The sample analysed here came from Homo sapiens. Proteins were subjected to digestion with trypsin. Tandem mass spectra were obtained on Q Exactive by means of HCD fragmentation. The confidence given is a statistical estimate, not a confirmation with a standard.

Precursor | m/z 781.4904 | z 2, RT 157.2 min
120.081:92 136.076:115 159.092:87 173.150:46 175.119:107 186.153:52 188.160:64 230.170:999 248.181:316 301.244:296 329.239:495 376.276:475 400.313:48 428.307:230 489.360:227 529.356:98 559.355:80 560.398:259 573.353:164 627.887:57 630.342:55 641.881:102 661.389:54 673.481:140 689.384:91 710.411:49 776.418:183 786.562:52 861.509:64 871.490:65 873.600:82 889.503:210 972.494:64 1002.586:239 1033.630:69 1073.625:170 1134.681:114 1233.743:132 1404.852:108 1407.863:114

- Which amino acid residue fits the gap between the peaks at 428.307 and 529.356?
  That is a gap of 101.049, so it matches threonine (T) (residue mass 101.048).

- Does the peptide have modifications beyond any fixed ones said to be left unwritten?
  Yes. To report: a TMT 6/10/11-plex tag on the N-terminus, carbamidomethylation on C4 and a TMT 6/10/11-plex tag on K10.

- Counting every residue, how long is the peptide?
  10 residues long.

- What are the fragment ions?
  whole tag at 230.170, a1 at 301.244, b1 at 329.239, y1 at 376.276, a2 at 400.313, b2 at 428.307, y2 at 489.360, b3 at 529.356, y3 at 560.398, a4 at 661.389, y4 at 673.481, b4 at 689.384, b5 at 776.418, y5 at 786.562, a6 at 861.509, b6-H2O at 871.490, y6 at 873.600, b6 at 889.503, b7 at 1002.586, y7 at 1033.630, b8 at 1073.625, y8 at 1134.681, y9 at 1233.743

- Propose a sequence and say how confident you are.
  [TMT6plex]-VVTC[Carbamidomethyl]SLLALK[TMT6plex] - 99%

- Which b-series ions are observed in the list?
  b1, b2, b3, b4, b5, b6, b7 and b8.

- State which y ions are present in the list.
  y1, y2, y3, y4, y5, y6, y7, y8 and y9.